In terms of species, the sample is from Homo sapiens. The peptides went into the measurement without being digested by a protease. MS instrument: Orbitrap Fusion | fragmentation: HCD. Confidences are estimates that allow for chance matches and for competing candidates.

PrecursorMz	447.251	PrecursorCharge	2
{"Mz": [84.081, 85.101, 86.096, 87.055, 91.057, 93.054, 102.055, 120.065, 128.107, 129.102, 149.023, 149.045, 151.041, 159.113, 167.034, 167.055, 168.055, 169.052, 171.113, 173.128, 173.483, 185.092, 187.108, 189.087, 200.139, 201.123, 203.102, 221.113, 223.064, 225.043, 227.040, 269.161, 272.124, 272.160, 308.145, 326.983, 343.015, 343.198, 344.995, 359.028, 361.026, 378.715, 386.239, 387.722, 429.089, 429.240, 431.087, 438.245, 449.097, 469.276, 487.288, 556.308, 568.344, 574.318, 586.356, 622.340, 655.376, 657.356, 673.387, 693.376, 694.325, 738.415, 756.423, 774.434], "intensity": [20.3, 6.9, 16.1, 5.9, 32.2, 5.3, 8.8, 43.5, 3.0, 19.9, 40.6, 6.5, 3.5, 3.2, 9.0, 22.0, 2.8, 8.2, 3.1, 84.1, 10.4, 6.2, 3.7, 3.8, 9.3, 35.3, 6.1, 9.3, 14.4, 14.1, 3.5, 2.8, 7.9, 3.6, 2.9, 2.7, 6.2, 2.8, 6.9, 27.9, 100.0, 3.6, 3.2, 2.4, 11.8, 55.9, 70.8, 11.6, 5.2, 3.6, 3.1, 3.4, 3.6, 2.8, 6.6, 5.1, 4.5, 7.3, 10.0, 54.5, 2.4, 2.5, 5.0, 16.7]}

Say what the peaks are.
{"K-NH3 immonium": 84.081, "L/I immonium": 86.096, "y(1)-H2O": 102.055, "y(1)": 120.065, "a(2)": 173.128, "b(2)": 201.123, "y(2)-H2O": 203.102, "y(2)": 221.113, "b(3)": 272.160, "y(3)": 308.145, "b(8)-H2O++": 378.715, "int. AKSV": 386.239, "b(8)++": 387.722, "precursor-H2O++": 438.245, "b(5)-H2O": 469.276, "b(5)": 487.288, "b(6)-H2O": 568.344, "b(6)": 586.356, "y(6)": 622.340, "b(7)-H2O": 655.376, "b(7)": 673.387, "y(7)": 693.376, "b(8)-H2O": 756.423, "b(8)": 774.434}

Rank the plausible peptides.
SLAKSVSTT (confidence 0.99)

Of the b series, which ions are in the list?
b2, b3, b5, b6, b7 and b8.

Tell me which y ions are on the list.
y1, y2, y3, y6 and y7.